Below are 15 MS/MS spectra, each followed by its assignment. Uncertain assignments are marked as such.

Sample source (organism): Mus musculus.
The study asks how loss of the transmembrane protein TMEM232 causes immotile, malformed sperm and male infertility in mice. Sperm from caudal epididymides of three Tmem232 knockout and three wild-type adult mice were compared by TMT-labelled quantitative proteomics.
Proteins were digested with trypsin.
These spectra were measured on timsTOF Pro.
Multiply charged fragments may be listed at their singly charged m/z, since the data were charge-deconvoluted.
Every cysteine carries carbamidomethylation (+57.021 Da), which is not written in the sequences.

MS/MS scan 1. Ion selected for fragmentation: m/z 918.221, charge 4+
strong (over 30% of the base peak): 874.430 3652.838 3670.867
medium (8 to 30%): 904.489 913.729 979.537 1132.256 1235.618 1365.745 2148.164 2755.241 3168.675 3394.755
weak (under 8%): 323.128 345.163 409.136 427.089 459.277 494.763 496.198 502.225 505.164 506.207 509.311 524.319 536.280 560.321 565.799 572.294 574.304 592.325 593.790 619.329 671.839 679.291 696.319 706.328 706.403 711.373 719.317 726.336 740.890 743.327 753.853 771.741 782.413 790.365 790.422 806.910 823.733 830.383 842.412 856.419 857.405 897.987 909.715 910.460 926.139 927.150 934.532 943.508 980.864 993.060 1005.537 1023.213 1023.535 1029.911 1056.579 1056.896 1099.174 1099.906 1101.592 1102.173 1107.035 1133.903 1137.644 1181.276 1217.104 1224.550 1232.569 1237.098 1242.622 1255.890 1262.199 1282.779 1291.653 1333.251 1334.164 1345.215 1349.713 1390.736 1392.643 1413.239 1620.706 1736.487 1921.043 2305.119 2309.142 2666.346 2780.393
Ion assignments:
- 706.328: y7
- 874.430: y9 +PA
- 619.329: y12++ +HLI
- 1365.745: y13 +K
- 740.890: y14++ +D
- 904.489: y17++ +DVL
- 1921.043: y18 +L
- 2309.142: y21 +CDI
- 823.733: y22+++ +C
- 1291.653: y23++ +I
- 979.537: y26+++ +LKL
- 3394.755: y30
- 1132.256: y30+++
- 1181.276: y31+++ +M[Oxidation]
- 2305.119: b19
- 1217.104: b20++ +K
- 345.163: y7-NH3++
- 856.419: y9-H2O
- 857.405: y9-NH3
- 536.280: b9-NH3++
- 1137.644: b10-CH4SO
- 592.325: b10-H2O++
- 2666.346: b22-NH3
- 913.729: parent-H2O++++
Interpretation: QM[Oxidation]VETELKLICCDILDVLDKHLIPAANTGESK
How sure: 90%
Other candidates: -

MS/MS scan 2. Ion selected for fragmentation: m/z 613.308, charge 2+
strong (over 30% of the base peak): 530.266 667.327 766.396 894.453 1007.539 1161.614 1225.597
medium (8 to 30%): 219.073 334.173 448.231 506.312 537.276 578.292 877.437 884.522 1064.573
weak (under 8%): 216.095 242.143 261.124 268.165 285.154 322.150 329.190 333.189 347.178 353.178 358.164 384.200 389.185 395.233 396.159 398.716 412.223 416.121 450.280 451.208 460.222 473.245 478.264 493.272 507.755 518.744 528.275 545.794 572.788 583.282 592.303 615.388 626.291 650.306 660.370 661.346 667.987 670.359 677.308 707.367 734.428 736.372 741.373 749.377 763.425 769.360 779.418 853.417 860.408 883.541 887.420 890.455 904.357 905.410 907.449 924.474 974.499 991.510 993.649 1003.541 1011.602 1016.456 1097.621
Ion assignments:
- 329.190: y3 +GPR
- 473.245: y5 +GS
- 530.266: y6 +G
- 667.327: y7 +H
- 766.396: y8 +V
- 894.453: y9 +Q
- 1007.539: y10 +L
- 460.222: b4
- 650.306: y7-NH3
- 749.377: y8-NH3
- 877.437: y9-NH3
- 268.165: b3-CH4SO
- 261.124: int(M[Oxidation]L)
- 389.185: int(M[Oxidation]LQ)
Interpretation: AM[Oxidation]LQVHGGSGPR
How sure: 99%
Other candidates: -

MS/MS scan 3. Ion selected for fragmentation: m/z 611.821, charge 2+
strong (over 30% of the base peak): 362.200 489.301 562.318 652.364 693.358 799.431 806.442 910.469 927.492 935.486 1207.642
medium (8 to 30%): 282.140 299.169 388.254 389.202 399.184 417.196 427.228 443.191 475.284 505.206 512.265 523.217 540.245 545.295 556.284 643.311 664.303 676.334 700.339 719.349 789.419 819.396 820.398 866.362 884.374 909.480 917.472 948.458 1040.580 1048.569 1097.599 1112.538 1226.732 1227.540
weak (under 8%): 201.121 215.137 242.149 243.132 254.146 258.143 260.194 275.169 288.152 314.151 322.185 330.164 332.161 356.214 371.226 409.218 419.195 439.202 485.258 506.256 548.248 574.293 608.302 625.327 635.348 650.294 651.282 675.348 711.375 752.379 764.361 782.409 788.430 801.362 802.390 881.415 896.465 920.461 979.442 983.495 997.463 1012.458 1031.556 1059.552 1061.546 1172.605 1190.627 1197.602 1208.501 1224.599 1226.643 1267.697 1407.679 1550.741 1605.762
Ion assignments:
- 275.169: y2 +QK
- 362.200: y3 +S
- 475.284: y4 +L
- 562.318: y5 +S
- 693.358: y6 +M
- 806.442: y7 +L
- 935.486: y8 +E
- 1048.569: y9 +L
- 288.152: b3 +SSL
- 417.196: b4 +E
- 948.458: b9
- 258.143: y2-NH3
- 545.295: y5-NH3
- 675.348: y6-H2O
- 676.334: y6-NH3
- 788.430: y7-H2O
- 789.419: y7-NH3
- 917.472: y8-H2O
- 1031.556: y9-NH3
- 399.184: b4-H2O
- 512.265: b5-H2O
- 643.311: b6-H2O
- 389.202: a4
- 314.151: int(LMS-H2O)
- 330.164: int(SLE)
- 332.161: int(LMS)
- 356.214: int(LEL)
- 419.195: int(MSLS)
Interpretation: SSLELMSLSQK
How sure: 99%
Other candidates: -

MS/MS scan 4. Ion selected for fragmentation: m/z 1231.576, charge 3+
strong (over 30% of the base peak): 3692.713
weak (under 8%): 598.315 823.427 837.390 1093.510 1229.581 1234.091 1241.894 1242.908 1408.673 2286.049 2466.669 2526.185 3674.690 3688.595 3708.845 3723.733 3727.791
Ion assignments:
- 1093.510: y9
- 1408.673: y12 +PAF
- 837.390: b14++
- 3692.713: parent
Interpretation: VPTEQVEYSQVHFEYPSYTPAFPETQFSQEK
How sure: 60%
Other candidates: -

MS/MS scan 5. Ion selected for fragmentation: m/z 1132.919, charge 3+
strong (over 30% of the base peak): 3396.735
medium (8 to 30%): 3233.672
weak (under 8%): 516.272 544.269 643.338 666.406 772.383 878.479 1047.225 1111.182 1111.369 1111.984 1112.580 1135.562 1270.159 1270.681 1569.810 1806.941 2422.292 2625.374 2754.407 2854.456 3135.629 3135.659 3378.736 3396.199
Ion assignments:
- 666.406: y6
- 878.479: y8 +PD
- 1806.941: y17
- 2625.374: y25
- 2754.407: y26 +E
- 3233.672: y31
- 544.269: b5
- 643.338: b6 +V
- 772.383: b7 +E
- 3396.735: parent
Interpretation: YPPSVVESDAADIVFLIDSSDAVKPDGIAHIR
How sure: 60%
Other candidates: -

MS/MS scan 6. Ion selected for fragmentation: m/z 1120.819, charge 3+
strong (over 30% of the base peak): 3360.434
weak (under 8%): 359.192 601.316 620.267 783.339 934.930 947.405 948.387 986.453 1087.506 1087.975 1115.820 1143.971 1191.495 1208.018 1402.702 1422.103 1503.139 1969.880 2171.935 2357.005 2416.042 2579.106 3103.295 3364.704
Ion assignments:
- 934.930: y15++
- 1969.880: y16 +T
- 2171.935: y18 +SD
- 1208.018: y20++ +GW
- 3103.295: y25
- 359.192: b4
- 620.267: b6 +CT
- 783.339: b7 +Y
- 3360.434: parent
Interpretation: GSITCTYYGWSDTPSCYERECSVPTLDR
How sure: 90%
Other candidates: -

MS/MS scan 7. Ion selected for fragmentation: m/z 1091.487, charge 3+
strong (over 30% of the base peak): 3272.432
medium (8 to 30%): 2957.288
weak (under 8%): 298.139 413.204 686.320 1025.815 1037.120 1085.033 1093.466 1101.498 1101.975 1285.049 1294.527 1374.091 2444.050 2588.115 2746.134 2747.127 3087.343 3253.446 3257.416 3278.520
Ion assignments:
- 2747.127: y23
- 1374.091: y23++
- 2957.288: y25 +PI
- 413.204: b4
- 686.320: b6 +IC
- 1285.049: y22-H2O++
- 298.139: b3-H2O
- 3272.432: parent
Interpretation: VSEPICGSNQVTYEGECHLCSGILYEDR
How sure: 60%
Other candidates: -

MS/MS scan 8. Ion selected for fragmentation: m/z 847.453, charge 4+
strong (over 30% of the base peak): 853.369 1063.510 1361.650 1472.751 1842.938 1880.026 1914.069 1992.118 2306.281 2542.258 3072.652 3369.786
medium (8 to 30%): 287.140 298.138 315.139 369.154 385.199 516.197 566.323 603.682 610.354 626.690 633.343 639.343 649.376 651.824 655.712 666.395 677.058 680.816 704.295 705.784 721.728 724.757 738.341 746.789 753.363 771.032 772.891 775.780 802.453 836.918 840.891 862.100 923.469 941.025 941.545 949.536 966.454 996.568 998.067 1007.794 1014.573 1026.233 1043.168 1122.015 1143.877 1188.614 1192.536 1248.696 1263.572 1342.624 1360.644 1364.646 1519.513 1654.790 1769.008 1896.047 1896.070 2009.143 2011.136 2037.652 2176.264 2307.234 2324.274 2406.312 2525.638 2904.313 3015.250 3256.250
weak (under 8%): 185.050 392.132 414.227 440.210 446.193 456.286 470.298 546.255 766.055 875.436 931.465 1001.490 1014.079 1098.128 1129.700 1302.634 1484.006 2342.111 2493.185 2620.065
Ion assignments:
- 738.341: y6
- 853.369: y7 +D
- 966.454: y8 +L
- 1063.510: y9 +P
- 1192.536: y10 +E
- 1263.572: y11 +A
- 1360.644: y12 +P
- 680.816: y12++
- 3072.652: y28
- 1914.069: b17
- 1014.079: b18++ +L
- 1098.128: b20++ +PA
- 2324.274: b21 +E
- 1342.624: y12-H2O
- 369.154: b3-NH3
- 753.363: b7-H2O
- 1248.696: b11-NH3
- 1896.070: b17-H2O
- 2009.143: b18-H2O
- 2306.281: b21-H2O
- 2307.234: b21-NH3
- 298.138: int(PAE)
Interpretation: QWAAVNTKPIRPTLHLSLPAEPLDCQTTTK
How sure: 90%
Other candidates: -

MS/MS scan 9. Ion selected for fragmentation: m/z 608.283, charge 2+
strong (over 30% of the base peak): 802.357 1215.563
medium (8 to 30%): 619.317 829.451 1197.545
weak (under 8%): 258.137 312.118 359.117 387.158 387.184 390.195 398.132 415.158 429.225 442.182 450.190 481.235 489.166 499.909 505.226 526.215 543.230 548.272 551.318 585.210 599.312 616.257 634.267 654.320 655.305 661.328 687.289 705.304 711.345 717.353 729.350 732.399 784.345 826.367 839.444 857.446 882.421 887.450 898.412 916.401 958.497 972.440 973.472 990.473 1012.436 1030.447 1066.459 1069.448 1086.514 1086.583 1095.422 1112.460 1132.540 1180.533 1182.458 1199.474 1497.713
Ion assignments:
- 390.195: y4
- 505.226: y5 +D
- 661.328: y6 +R
- 857.446: y8 +PV
- 429.225: y8++
- 1086.514: y10 +ND
- 359.117: b3 +END
- 711.345: b6 +PVR
- 826.367: b7 +D
- 1012.436: b9 +AD
- 1069.448: b10 +G
- 839.444: y8-H2O
- 526.215: b10-H2O++
- 1215.563: parent
Interpretation: ENDPVRDADGK
How sure: 90%
Other candidates: -

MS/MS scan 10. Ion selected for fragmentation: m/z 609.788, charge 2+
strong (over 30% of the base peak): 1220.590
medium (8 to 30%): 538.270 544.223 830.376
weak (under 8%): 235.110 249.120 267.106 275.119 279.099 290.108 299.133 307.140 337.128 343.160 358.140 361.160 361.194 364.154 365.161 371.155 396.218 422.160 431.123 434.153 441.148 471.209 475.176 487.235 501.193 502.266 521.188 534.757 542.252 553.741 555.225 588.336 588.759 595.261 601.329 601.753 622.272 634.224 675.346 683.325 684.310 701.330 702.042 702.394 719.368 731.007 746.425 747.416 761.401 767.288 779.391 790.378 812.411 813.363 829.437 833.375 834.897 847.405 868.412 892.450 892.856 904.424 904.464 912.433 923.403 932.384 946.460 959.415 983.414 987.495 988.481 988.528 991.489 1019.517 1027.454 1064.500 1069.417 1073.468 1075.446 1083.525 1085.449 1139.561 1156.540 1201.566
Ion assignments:
- 307.140: y2 +CK
- 675.346: y6
- 812.411: y7 +H
- 544.223: b4
- 813.363: b7 +PAT
- 912.433: b8 +V
Interpretation: YGWHPATVCK
How sure: 90%
Other candidates: -

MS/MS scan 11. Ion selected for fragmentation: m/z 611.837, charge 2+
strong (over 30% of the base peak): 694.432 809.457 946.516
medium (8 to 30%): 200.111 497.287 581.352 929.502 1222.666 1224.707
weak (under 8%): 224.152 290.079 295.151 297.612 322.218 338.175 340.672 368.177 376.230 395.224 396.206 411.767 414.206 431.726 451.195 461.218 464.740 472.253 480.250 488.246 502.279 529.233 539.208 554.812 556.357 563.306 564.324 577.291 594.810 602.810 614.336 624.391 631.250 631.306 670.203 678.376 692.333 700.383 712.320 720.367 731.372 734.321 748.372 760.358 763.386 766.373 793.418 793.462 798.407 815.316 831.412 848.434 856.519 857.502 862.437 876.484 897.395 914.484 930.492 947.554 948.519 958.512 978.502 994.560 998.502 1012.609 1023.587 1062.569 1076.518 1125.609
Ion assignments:
- 581.352: y5
- 694.432: y6 +L
- 809.457: y7 +D
- 946.516: y8 +H
- 414.206: b3 +YLH
- 529.233: b4 +D
- 295.151: y2-NH3
- 564.324: y5-NH3
- 929.502: y8-NH3
- 396.206: b3-H2O
- 1222.666: parent
Interpretation: YLHDLGIVHR
How sure: 90%
Other candidates: -

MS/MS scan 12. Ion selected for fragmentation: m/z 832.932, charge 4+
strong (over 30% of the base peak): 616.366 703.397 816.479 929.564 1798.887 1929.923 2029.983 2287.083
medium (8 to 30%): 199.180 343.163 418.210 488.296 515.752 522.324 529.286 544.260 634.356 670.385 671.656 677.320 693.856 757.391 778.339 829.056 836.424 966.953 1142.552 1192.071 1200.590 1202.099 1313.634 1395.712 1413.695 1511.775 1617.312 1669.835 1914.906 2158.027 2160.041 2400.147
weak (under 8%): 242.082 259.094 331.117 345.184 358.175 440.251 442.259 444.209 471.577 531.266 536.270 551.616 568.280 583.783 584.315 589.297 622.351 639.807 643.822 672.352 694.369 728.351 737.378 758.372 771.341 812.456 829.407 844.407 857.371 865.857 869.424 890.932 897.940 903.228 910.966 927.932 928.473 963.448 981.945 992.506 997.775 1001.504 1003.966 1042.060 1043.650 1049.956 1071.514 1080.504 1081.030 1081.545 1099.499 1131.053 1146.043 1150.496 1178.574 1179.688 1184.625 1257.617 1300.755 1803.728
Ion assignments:
- 616.366: y6
- 703.397: y7 +S
- 816.479: y8 +L
- 929.564: y9 +I
- 1300.755: y12 +EEL
- 589.297: b5
- 1071.514: b9
- 536.270: b9++
- 1142.552: b10 +A
- 1313.634: b12 +GN
- 471.577: b13+++ +V
- 1511.775: b14 +V
- 1669.835: b16 +TG
- 1798.887: b17 +E
- 1929.923: b18 +M
- 2158.027: b20 +VE
- 2287.083: b21 +E
- 2400.147: b22 +L
- 1200.590: b22++
- 890.932: b17-H2O++
- 1192.071: b22-NH3++
- 259.094: int(EE)
Interpretation: SKFPEHTIMAGNVVTGEMVEELILSGADIIK
How sure: 98%
Other candidates: -

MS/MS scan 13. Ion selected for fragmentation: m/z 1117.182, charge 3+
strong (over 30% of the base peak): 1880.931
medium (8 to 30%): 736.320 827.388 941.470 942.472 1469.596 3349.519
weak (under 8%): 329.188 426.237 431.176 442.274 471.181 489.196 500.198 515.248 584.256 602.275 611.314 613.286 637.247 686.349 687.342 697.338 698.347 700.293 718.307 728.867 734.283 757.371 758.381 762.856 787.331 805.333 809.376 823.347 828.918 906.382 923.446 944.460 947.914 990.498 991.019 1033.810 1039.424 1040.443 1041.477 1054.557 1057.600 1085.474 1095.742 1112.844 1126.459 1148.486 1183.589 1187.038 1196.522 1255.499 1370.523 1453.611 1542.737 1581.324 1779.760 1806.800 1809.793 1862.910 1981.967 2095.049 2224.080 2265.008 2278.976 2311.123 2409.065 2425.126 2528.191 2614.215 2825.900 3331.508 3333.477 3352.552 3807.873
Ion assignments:
- 329.188: y3 +PGR
- 442.274: y4 +L
- 686.349: y6 +ED
- 757.371: y7 +A
- 941.470: y9 +PS
- 1054.557: y10 +I
- 1183.589: y11 +E
- 1542.737: y15
- 1880.931: y18 +PQL
- 990.498: y19++ +V
- 2095.049: y20 +D
- 2224.080: y21 +E
- 2311.123: y22 +S
- 2614.215: y25 +STD
- 637.247: b6
- 736.320: b7 +V
- 823.347: b8 +S
- 1039.424: b10 +TD
- 1126.459: b11 +S
- 1255.499: b12 +E
- 1370.523: b13 +D
- 1469.596: b14 +V
- 2409.065: b23
- 827.388: y8-NH3
- 923.446: y9-H2O
- 762.856: y15-H2O++
- 1862.910: y18-H2O
- 718.307: b7-H2O
- 805.333: b8-H2O
- 906.382: b9-H2O
- 2278.976: b22-NH3
- 3349.519: parent
- 426.237: int(PQLS)
- 431.176: int(SEDV)
- 500.198: int(PSAED)
- 611.314: int(PQLSGQ)
- 613.286: int(PSAEDL)
Interpretation: TTSTMDVSTDSEDVPQLSGQSEIPSAEDLPGR
How sure: 99%
Other candidates: -

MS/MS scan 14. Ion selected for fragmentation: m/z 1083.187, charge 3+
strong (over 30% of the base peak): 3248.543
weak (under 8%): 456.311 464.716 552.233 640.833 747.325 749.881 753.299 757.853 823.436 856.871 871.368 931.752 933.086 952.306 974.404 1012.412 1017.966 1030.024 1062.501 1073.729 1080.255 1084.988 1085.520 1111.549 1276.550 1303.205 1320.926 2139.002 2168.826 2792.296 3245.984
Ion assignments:
- 456.311: y4
- 1111.549: y20++
- 640.833: y12-NH3++
Interpretation: GPIVTEEYHCASCVHPISADNPDLEPVLK
How sure: 60%
Other candidates: -

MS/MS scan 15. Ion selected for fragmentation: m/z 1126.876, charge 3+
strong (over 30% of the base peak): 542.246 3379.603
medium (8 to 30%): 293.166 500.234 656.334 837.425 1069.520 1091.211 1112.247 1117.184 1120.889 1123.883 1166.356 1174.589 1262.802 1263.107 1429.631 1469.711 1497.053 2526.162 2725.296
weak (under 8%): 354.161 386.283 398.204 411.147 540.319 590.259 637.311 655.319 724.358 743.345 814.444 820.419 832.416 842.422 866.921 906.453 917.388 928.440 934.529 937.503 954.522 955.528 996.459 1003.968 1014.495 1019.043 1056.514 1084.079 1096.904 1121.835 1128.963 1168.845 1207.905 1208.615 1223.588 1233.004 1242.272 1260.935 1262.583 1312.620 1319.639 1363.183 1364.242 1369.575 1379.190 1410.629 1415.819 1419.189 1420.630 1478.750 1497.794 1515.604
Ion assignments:
- 832.416: y8
- 866.921: y16++
- 1262.583: y22++
- 1419.189: y25++ +LSI
- 542.246: b5
- 655.319: b6 +L
- 954.522: b9 +SIV
- 1003.968: y18-NH3++
- 411.147: b4-H2O
- 637.311: b6-H2O
- 724.358: b7-H2O
- 837.425: b8-H2O
- 1120.889: parent-H2O+++
Interpretation: DPSELLSIVCQLYQGTEKPDICSSIADSPR
How sure: 60%
Other candidates: -